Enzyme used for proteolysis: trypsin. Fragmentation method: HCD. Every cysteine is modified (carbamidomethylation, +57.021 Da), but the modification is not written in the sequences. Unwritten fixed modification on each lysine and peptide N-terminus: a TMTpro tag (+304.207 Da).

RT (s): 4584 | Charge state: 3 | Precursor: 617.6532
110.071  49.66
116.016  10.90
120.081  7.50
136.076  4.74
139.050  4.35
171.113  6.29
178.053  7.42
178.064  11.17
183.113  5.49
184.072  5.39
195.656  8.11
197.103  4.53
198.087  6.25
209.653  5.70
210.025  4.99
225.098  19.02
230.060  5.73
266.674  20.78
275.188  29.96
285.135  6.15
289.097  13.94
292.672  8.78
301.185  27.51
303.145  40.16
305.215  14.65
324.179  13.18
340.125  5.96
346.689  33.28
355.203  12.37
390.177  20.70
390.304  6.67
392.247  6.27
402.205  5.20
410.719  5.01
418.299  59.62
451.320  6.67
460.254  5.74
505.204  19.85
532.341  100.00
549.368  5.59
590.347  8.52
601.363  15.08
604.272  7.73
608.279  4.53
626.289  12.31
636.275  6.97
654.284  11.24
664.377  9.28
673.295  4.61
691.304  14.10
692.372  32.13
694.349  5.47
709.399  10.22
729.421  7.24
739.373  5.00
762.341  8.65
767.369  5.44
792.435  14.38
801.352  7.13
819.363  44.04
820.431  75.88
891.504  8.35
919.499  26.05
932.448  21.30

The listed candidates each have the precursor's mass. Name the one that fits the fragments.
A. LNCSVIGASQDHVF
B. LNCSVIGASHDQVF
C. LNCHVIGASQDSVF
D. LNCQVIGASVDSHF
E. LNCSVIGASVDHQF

D, i.e. LNCQVIGASVDSHF. Tally of matched b and y ions: 3 for A, 3 for B, 3 for C, 13 for D and 3 for E.

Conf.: 99%
Matched peaks:
* 110.071 = imm. H
* 120.081 = imm. F
* 171.113 = internal IG
* 197.103 = internal SH-CO
* 225.098 = internal SH
* 285.135 = y2-H2O
* 289.097 = internal CQ
* 303.145 = y2
* 305.215 = intact tag
* 340.125 = internal DSH
* 390.177 = y3
* 390.304 = a1
* 418.299 = b1
* 505.204 = y4
* 532.341 = b2
* 604.272 = y5
* 664.377 = a3
* 673.295 = y6-H2O
* 691.304 = y6
* 692.372 = b3
* 762.341 = y7
* 792.435 = a4
* 801.352 = y8-H2O
* 819.363 = y8
* 820.431 = b4
* 891.504 = a5
* 919.499 = b5
* 932.448 = y9